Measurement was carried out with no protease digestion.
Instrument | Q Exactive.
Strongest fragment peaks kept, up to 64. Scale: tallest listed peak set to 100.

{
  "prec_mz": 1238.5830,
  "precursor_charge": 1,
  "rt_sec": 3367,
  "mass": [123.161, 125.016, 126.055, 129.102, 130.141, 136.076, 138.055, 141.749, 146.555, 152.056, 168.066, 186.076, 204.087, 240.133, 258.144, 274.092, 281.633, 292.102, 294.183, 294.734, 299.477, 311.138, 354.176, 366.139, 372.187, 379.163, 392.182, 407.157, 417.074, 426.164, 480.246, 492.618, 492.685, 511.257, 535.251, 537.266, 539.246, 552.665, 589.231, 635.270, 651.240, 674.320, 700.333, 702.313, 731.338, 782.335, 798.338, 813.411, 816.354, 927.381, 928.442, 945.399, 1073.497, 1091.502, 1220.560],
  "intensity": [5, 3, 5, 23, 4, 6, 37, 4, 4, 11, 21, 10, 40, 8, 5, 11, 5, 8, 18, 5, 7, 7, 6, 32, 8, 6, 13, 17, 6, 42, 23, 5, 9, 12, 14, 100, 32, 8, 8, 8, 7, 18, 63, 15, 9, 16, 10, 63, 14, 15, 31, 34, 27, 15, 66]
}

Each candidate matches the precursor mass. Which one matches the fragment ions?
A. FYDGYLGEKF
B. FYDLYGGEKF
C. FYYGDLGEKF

Result: B, FYDLYGGEKF. Matching the b and y ions to the spectrum gives 10 for A, 14 for B and 8 for C.

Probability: 0.99
Assigned peaks: y(2) at 294.183, y(4) at 480.246, y(5) at 537.266, y(6) at 700.333, y(7) at 813.411, y(8) at 928.442, y(9) at 1091.502, b(2) at 311.138, b(3) at 426.164, b(4) at 539.246, b(5) at 702.313, b(7) at 816.354, b(8) at 945.399, b(9) at 1073.497, b(7)-H2O at 798.338, b(8)-H2O at 927.381, a(4) at 511.257, a(5) at 674.320, parent-H2O at 1220.560, EK-H2O internal at 240.133, EK internal at 258.144, GGEK internal at 372.187, YDL internal at 392.182, YGGE internal at 407.157, imm Y at 136.076